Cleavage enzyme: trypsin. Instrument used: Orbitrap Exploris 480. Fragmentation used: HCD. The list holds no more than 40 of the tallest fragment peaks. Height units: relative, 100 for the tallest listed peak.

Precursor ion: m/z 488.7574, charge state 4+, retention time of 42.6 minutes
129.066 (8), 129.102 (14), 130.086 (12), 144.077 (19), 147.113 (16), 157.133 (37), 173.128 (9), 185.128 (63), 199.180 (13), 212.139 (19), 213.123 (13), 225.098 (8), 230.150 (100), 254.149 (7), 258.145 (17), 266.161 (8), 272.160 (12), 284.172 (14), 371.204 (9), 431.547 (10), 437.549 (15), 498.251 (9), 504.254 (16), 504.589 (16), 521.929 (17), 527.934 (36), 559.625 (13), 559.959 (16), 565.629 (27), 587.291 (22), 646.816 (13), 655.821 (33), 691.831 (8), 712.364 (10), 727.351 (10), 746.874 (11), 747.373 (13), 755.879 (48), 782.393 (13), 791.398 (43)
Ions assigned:
147.11,y1 +K
284.17,y2 +H
371.20,y3 +S
587.29,y10++
655.82,y11++ +H
437.55,y11+++
712.36,y12++ +L
755.88,y13++ +S
504.25,y13+++
565.63,y15+++ +LA
258.15,b2 +(cam)-SL
129.10,y1-H2O
130.09,y1-NH3
266.16,y2-H2O
646.82,y11-H2O++
746.87,y13-H2O++
230.15,a2
157.13,internal LA-CO
185.13,internal LA
225.10,internal HS
254.15,internal LAS-H2O
272.16,internal LAS
504.59,y13+++ iso1
747.37,y13-H2O++ iso1
Matches:
1. (cam)-SLLASLHTSRSAYHSHK [about even]
Measured neutral mass: 1951.000 Da